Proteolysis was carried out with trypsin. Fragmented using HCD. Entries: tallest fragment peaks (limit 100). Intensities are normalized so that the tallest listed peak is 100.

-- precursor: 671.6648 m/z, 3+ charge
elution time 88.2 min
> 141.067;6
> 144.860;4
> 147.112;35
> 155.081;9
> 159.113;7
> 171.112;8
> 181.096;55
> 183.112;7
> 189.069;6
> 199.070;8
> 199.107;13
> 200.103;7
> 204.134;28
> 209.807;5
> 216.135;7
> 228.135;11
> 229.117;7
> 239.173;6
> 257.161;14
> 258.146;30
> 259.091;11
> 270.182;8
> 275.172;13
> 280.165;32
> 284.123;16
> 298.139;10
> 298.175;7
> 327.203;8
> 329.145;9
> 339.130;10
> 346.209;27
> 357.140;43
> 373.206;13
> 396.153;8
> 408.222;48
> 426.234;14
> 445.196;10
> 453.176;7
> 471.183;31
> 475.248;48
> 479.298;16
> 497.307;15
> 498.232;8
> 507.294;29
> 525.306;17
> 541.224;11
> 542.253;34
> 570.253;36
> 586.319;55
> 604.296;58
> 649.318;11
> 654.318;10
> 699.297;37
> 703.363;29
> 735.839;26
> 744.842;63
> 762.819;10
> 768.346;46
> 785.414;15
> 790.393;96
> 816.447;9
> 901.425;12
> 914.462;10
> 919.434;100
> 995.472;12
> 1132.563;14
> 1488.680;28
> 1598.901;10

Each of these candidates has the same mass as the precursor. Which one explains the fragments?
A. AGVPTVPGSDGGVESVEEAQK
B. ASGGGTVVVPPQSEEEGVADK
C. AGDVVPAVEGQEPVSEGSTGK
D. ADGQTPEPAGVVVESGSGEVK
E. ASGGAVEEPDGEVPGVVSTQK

A. Matched b and y ions per candidate: 14 for A, 1 for B, 2 for C, 3 for D and 2 for E.

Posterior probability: 99%
Assigned peaks:
* 147.11 = y(1)
* 155.08 = int PG
* 171.11 = int PT-CO
* 181.10 = int PT-H2O
* 199.11 = int PT
* 200.10 = int AQ
* 228.14 = b(3)
* 229.12 = int VE
* 257.16 = y(2)-H2O
* 258.15 = y(2)-NH3
* 259.09 = int EE
* 275.17 = y(2)
* 280.17 = int VPT-H2O
* 298.18 = int VPT
* 329.15 = int EAQ
* 346.21 = y(3)
* 357.14 = int PGSD
* 408.22 = b(5)-H2O
* 426.23 = b(5)
* 445.20 = int ESVE
* 471.18 = int PGSDGG
* 475.25 = y(4)
* 497.31 = a(6)
* 507.29 = b(6)-H2O
* 525.31 = b(6)
* 604.30 = y(5)
* 703.36 = y(6)
* 735.84 = y(15)-H2O²⁺
* 744.84 = y(15)²⁺
* 790.39 = y(7)
* 901.43 = y(8)-H2O
* 919.43 = y(8)
* 995.47 = b(12)
* 1488.68 = y(15)